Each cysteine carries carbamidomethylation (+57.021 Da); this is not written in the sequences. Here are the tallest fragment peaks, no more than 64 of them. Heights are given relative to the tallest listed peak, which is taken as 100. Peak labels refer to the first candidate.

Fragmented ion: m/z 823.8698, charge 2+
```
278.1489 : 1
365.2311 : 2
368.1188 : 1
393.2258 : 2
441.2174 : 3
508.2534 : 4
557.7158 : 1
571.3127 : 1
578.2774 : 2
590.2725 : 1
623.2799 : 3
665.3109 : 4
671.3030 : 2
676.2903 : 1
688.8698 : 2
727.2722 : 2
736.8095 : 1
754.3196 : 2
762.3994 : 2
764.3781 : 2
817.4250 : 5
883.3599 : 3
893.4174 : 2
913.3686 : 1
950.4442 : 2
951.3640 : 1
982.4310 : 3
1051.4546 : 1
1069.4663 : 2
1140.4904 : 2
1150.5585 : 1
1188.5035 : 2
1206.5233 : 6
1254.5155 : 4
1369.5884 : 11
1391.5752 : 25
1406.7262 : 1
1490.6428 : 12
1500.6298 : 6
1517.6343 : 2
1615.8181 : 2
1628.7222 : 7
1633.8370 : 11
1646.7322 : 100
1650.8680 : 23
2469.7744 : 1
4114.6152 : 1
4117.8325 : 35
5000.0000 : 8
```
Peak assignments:
441.2174 y3 +YMK
578.2774 y4 +H
665.3109 y5 +S
764.3781 y6 +V
893.4174 y7 +E
1254.5155 y10 +DDM
1391.5752 y11 +H
1490.6428 y12 +V
393.2258 b4
508.2534 b5 +D
623.2799 b6 +D
754.3196 b7 +M
883.3599 b8 +E
982.4310 b9 +V
1069.4663 b10 +S
1206.5233 b11 +H
1369.5884 b12 +Y
1500.6298 b13 +M
1051.4546 b10-18
1188.5035 b11-18
676.2903 b12-18^2+
365.2311 a4
1646.7322 precursor
368.1188 HDD internal
Leading candidate: GVVHDDMEVSHYMK
Probability correct: 0.99
Formula: C70H107N19O23S2
Calculated monoisotopic mass: 1645.7229 Da
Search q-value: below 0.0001
Measured neutral mass: 1645.725 Da
Order not fixed by the main ion series: G1-V2

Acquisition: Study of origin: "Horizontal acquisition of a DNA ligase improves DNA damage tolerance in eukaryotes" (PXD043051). Organism: Adineta vaga. Recorded for this sample: material: whole animal soluble protein extract. Digestion was done with trypsin. Source instrument: timsTOF Pro.